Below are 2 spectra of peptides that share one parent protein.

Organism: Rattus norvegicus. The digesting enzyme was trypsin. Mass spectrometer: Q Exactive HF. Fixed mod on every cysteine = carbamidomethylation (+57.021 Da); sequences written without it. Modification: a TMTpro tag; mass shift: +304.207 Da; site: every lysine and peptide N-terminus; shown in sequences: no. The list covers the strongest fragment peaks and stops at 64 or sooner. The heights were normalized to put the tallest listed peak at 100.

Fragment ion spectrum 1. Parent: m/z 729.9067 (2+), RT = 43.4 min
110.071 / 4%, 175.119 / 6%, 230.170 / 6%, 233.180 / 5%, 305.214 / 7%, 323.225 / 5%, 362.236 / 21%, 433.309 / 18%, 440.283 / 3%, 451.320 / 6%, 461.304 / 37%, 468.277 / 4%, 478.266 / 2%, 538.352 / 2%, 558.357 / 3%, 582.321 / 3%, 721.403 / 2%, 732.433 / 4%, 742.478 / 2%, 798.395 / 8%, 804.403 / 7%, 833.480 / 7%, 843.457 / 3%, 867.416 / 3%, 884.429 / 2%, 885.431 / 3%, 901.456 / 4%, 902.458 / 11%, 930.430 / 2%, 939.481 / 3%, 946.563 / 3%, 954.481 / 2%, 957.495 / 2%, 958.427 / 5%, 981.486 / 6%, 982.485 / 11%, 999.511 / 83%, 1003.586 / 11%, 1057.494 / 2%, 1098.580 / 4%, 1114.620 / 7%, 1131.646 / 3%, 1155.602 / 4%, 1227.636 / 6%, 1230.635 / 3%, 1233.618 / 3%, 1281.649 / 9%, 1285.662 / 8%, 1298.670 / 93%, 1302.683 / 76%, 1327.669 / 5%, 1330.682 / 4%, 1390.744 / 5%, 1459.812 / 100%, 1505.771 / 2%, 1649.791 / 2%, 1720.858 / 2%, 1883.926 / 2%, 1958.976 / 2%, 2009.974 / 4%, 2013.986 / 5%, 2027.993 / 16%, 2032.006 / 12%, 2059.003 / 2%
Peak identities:
y1	175.119
y7	804.403
y8	901.456
b1	362.236
b2	461.304
b3	558.357
y8-17	884.429
y9-17	981.486
a2	433.309
cleaved tag	305.214
Candidate peptides:
1) GVPPPSVSCVR (0.99)

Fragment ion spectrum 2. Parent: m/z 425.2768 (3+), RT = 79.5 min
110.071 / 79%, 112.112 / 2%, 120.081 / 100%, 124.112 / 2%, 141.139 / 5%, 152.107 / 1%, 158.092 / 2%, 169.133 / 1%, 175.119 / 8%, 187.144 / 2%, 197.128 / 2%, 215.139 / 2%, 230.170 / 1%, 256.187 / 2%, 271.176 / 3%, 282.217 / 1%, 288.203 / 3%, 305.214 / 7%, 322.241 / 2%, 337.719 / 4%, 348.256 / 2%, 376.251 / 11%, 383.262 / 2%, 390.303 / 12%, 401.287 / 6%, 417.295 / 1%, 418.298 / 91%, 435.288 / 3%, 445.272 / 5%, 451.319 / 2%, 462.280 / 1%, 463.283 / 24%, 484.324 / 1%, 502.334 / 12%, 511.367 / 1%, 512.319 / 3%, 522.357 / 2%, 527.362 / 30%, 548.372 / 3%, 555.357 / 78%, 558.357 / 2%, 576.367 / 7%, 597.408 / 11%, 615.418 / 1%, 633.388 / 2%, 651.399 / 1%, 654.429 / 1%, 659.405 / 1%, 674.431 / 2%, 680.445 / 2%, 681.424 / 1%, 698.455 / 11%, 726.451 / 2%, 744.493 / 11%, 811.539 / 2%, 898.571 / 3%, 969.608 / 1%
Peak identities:
y1	175.119
y2	288.203
y3	401.287
y4	502.334
y5	615.418
y6	698.455
y7	811.539
y8	898.571
b1	376.251
b2	463.283
b3	576.367
b4	659.405
y1-17	158.092
y2-17	271.176
y4-18	484.324
y5-18	597.408
y6-18	680.445
y6-17	681.424
b2-18	445.272
b3-18	558.357
a1	348.256
a2	435.288
a3	548.372
cleaved tag	305.214
Candidate peptides:
1) ASLT(-18.01)LTLLR (0.90)

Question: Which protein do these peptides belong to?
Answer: Intercellular adhesion molecule 5 (Icam5, D4A435).

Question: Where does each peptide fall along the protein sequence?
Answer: ASLTLTLLR (151-159), GVPPPSVSCVR (518-528).

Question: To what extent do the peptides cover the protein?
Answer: 20 of 917 residues (2%).